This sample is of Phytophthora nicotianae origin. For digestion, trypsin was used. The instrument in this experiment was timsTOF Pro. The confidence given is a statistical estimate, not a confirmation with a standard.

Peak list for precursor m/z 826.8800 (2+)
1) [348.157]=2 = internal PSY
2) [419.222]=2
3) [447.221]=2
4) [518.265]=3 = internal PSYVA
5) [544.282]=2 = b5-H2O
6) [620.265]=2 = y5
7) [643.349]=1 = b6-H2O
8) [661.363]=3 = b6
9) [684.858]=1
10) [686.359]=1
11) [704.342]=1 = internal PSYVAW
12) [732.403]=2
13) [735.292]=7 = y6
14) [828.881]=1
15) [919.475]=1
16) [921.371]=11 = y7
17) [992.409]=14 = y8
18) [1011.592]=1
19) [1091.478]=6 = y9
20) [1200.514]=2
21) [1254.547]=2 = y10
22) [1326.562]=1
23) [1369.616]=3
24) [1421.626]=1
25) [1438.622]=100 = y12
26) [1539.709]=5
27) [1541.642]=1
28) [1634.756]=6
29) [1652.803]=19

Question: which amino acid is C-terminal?
That is arginine (R).

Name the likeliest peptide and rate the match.
- ITPSYVAWDSNDER | 0.99

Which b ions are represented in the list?
b6.

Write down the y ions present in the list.
y5, y6, y7, y8, y9, y10 and y12.